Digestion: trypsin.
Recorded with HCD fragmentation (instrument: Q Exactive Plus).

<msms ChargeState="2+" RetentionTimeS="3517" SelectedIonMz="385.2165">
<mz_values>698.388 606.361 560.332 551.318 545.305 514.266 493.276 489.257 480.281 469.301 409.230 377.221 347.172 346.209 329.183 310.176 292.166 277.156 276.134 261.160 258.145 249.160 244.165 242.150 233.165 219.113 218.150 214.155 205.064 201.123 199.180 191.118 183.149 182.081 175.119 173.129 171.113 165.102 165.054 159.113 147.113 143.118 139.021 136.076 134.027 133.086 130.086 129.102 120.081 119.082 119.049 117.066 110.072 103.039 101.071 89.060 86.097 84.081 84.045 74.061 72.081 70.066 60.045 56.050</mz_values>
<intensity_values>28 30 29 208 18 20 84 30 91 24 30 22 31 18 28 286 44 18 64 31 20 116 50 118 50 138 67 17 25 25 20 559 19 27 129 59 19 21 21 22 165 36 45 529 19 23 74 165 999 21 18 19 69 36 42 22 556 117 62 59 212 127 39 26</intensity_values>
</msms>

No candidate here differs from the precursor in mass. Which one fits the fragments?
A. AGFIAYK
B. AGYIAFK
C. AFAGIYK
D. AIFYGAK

C, which is AFAGIYK.

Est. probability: 99%
Peaks accounted for: {"84.081": "imm. K-NH3", "86.097": "imm. L/I", "120.081": "imm. F", "129.102": "y1-H2O", "130.086": "y1-NH3", "136.076": "imm. Y", "143.118": "int GI-CO", "147.113": "y1", "171.113": "int GI", "191.118": "a2", "219.113": "b2", "242.150": "int AGI", "249.160": "int IY-CO", "276.134": "int FAG", "277.156": "int IY", "292.166": "y2-H2O", "310.176": "y2", "347.172": "b4", "480.281": "y4", "551.318": "y5", "698.388": "y6"}